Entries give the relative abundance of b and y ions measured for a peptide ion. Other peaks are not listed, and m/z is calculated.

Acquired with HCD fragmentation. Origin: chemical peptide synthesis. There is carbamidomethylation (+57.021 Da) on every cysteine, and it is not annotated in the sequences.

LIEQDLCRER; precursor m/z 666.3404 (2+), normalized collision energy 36
- 367.1923 100 y5²⁺
- 175.1190 50 y1
- 488.7351 46 y7²⁺
- 227.1754 43 b2
- 553.2564 33 y8²⁺
- 609.7984 24 y9²⁺
- 733.3774 17 y5
- 304.1616 13 y2
- 1157.5619 13 b9
- 424.7058 9 y6²⁺
- 1028.5193 9 b8
- 1105.5055 9 y8
- 356.2180 9 b3
- 599.3035 7 b5
- 848.4043 6 y6
- 620.2933 5 y4
- 976.4629 4 y7
- 460.2627 4 y3
- 484.2766 1 b4

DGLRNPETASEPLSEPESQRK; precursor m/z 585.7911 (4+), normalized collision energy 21
- 585.8093 100 y10²⁺
- 779.8890 34 y14²⁺
- 693.8466 25 y12²⁺
- 391.6932 21 b7²⁺
- 729.3652 14 y13²⁺
- 442.2170 13 b8²⁺
- 390.8753 10 y10³⁺
- 556.2838 8 b5
- 477.7356 6 b9²⁺
- 650.3306 6 y11²⁺
- 595.6269 6 y16³⁺
- 782.3792 5 b7
- 520.2618 5 y14³⁺
- 521.2516 4 b10²⁺
- 372.7036 2 y6²⁺
- 685.6749 2 y18³⁺
- 327.1719 2 b6²⁺
- 486.5792 2 y13³⁺
- 954.4639 2 b9
- 883.4268 2 b8
- 744.3999 2 y6
- 480.7409 1 y8²⁺
- 537.2829 1 y9²⁺
- 286.1397 1 b3
- 1170.5386 1 b11
- 462.9002 1 y12³⁺
- 723.3696 1 y19³⁺
- 173.0557 1 b2
- 563.2759 1 y15³⁺
- 960.4745 1 y8
- 437.2249 1 y7²⁺
- 634.2993 1 b12²⁺
- 278.6455 1 b5²⁺
- 1041.4960 1 b10
- 433.8895 1 y11³⁺
- 873.4424 1 y7
- 633.6412 1 y17³⁺
- 844.4103 1 y15²⁺
- 147.1128 1 y1